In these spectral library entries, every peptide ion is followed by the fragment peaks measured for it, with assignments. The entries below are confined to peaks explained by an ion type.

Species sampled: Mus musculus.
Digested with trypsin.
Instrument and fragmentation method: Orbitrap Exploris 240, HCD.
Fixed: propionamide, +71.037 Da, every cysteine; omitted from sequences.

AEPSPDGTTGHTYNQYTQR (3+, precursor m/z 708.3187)
1368.628; 5 y11
1268.578; 6 y10 M+1
1267.576; 6 y10
1210.562; 7 y9
1073.497; 20 y8
972.449; 12 y7
961.932; 28 y17^2
953.433; 11 y17-NH3^2
952.922; 4 y17-H2O^2
913.408; 27 y16^2
904.900; 9 y16-NH3^2
904.405; 7 y16-H2O^2
869.891; 100 y15^2
861.381; 21 y15-NH3^2
860.889; 18 y15-H2O^2
821.368; 22 y14^2
812.857; 6 y14-NH3^2
812.369; 6 y14-H2O^2
809.389; 12 y6
763.852; 27 y13^2
755.345; 7 y13-NH3^2
754.847; 5 y13-H2O^2
735.342; 6 y12^2
695.348; 5 y5
684.814; 6 y11^2
641.623; 9 y17^3
634.296; 3 y10^2
609.276; 5 y16^3
605.782; 6 y9^2
567.288; 8 y4
404.226; 8 y3
397.174; 3 int(PSPD)
270.109; 3 int(PDG)
213.087; 7 int(PD)
201.086; 26 b2
185.092; 46 int(PS)
175.119; 8 y1
173.092; 48 a2
167.082; 4 int(PS-H2O)
157.097; 42 int(PS-CO)
Conf.: 0.99

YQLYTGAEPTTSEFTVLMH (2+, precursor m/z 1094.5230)
1896.911; 7 y17
1783.826; 11 y16
1620.756; 24 y15
1602.745; 3 y15-H2O
1519.708; 21 y14
1462.687; 7 y13
1391.645; 11 y12
1373.634; 6 y12-H2O
1262.608; 58 y11
1244.597; 6 y11-H2O
1165.547; 4 y10
1064.502; 6 y9
963.455; 6 y8
926.421; 6 b8
908.409; 5 b8-H2O
876.421; 4 y7
797.377; 4 b7
779.376; 3 b7-H2O
747.377; 8 y6
669.326; 5 b5
663.296; 6 int(PTTSEF)
631.808; 4 y11^2
600.317; 7 y5
568.273; 4 b4
540.282; 5 a4
516.230; 5 int(PTTSE)
506.261; 6 int(QLYT)
499.275; 5 y4
405.213; 46 b3
400.201; 11 y3
393.177; 7 int(YTGA)
388.186; 5 b3-NH3
378.205; 4 int(LYT)
360.194; 3 int(LYT-H2O)
359.154; 5 int(TGAE)
292.129; 100 b2
287.117; 11 y2
277.155; 5 int(LY)
275.102; 11 b2-NH3
265.118; 4 int(YT)
249.159; 4 int(LY-CO)
242.150; 5 int(QL)
230.114; 4 int(TGA)
156.077; 25 y1
Conf.: 0.90

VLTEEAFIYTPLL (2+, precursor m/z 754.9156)
903.484; 14 b8
790.401; 22 b7
643.325; 13 b6
625.318; 5 b6-H2O
473.225; 6 int(LTEE)
443.285; 13 y4
360.141; 7 int(TEE)
342.239; 100 y3
245.187; 13 y2
213.160; 13 b2
185.164; 20 a2
Conf.: 0.99